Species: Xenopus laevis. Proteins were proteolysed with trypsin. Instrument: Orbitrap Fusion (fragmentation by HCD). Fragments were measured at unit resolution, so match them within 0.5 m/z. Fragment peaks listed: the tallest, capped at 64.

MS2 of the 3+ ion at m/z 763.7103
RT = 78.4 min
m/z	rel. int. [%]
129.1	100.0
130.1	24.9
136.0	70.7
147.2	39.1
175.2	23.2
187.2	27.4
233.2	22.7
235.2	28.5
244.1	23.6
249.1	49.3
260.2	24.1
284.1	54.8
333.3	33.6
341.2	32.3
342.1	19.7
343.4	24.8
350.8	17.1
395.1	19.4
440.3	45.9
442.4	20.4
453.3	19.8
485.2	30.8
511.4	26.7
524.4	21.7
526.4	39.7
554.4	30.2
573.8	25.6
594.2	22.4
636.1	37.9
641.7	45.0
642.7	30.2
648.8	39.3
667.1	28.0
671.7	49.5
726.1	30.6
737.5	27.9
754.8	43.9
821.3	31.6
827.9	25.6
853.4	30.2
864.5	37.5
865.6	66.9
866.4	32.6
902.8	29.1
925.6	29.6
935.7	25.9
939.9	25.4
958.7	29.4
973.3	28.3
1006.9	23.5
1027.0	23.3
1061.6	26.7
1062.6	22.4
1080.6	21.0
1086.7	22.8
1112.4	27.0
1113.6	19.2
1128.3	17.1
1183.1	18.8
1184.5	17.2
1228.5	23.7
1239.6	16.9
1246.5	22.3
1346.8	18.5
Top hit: LYPWGVVEVENTEHNDFLK (confidence 0.99)
PTMs: none
Bond coverage: 8 of 18
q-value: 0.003
Annotation:
| m/z | ion |
|---|---|
| 147.2 | y1 |
| 260.2 | y2 |
| 636.1 | y5 |
| 1246.5 | y10 |
| 865.6 | y15²⁺ |
| 958.7 | y16²⁺ |
| 671.7 | y17³⁺ |
| 726.1 | y18³⁺ |
| 129.1 | y1-H2O |
| 249.1 | a2 |
| 136.0 | imm Y |